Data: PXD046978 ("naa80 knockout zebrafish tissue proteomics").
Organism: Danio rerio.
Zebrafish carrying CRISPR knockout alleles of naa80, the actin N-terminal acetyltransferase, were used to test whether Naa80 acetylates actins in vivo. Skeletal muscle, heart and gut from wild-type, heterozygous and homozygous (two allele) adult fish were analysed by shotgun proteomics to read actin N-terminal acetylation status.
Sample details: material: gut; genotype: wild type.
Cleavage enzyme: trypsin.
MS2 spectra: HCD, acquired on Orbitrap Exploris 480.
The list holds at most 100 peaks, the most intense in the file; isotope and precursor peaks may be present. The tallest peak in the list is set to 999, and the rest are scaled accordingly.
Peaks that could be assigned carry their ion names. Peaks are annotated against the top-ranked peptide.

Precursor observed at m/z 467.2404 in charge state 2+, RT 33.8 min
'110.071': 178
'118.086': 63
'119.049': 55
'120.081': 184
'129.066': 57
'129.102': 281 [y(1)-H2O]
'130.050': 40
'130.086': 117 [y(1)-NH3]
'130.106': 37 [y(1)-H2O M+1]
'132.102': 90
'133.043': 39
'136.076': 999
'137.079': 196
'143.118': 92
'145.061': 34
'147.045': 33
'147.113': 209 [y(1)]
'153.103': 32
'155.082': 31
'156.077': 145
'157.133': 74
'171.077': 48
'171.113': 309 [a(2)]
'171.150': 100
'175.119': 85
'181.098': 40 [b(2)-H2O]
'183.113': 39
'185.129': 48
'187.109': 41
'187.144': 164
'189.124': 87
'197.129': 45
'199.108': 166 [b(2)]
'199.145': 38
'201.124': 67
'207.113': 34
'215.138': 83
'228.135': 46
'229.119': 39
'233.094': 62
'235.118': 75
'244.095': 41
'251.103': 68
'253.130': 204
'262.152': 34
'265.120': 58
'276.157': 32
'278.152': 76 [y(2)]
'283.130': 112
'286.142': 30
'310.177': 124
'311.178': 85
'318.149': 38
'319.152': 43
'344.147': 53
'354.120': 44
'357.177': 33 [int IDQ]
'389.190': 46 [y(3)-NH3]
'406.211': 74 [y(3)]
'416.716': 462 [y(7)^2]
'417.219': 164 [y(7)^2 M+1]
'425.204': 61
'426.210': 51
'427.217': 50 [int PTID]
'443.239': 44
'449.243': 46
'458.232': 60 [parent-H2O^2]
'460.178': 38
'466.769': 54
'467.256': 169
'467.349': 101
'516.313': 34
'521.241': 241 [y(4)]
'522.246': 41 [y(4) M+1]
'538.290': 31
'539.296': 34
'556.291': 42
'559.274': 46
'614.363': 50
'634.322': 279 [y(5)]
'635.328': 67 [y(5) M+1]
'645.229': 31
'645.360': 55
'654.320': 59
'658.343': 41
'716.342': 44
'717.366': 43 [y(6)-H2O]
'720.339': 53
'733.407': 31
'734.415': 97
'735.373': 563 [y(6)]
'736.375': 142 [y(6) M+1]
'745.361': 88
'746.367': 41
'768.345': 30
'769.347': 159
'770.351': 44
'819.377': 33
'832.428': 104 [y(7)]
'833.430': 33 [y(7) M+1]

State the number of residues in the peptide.
It contains 8 residues.

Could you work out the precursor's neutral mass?
The neutral mass is 932.466 Da, from (m/z − 1.00728) × 2.

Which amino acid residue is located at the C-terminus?
K (lysine).

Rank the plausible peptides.
1. TPTIDQMK	99%

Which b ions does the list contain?
b2.

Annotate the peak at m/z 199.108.
The identity of the m/z 199.108 peak is b(2): the first 2 residues (TP), charge 1+.

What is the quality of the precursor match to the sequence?
The calculated m/z is 467.2391, so the error is +2.7 ppm.

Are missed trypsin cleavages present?
Zero.